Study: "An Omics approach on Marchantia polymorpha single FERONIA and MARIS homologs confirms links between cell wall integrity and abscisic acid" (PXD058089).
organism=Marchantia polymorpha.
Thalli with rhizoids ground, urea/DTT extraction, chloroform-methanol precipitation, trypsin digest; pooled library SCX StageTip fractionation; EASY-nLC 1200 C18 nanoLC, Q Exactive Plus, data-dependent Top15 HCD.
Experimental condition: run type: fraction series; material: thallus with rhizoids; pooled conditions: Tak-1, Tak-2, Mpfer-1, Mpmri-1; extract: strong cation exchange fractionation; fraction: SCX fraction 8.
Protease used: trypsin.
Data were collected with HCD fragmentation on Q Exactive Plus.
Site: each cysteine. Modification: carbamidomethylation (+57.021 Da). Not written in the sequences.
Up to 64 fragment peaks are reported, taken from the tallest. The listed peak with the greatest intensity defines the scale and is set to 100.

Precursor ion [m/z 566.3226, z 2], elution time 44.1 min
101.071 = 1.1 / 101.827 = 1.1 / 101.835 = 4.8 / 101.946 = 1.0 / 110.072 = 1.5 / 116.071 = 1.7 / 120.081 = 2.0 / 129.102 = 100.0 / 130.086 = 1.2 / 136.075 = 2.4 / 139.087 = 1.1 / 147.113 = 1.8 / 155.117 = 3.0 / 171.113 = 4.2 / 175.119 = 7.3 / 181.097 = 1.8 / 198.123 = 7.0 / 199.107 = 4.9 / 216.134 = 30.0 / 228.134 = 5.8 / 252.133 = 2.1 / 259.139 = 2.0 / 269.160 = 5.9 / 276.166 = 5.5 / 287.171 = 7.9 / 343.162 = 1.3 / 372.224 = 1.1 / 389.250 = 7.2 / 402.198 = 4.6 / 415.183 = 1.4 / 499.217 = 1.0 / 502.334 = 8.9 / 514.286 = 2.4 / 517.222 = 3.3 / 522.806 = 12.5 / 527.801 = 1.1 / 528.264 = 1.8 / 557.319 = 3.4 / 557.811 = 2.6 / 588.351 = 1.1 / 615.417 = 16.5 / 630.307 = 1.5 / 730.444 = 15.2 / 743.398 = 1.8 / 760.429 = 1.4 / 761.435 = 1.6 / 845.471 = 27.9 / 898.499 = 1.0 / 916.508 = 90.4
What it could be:
1. SKADDLLITR 0.99
Chemical formula: C48H86N14O17; Theoretical neutral mass: 1130.6295 Da; Precursor mass error: +1.0 ppm; Intensity explained: 65%; Backbone bonds with an ion: 9 of 9; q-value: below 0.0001; Species: Marchantia polymorpha
Peak labels: y1 at 175.119; b2-H2O at 198.123; b2-NH3 at 199.107; b2 at 216.134; y2-NH3 at 259.139; b3-H2O at 269.160; y2 at 276.166; b3 at 287.171; y3-NH3 at 372.224; y3 at 389.250; b4 at 402.198; int. ADDL at 415.183; b5-H2O at 499.217; y4 at 502.334; b5 at 517.222; y9++ at 522.806; parent-H2O++ at 557.319; parent-NH3++ at 557.811; y5 at 615.417; b6 at 630.307; y6 at 730.444; b7 at 743.398; y7 at 845.471; y8-H2O at 898.499; y8 at 916.508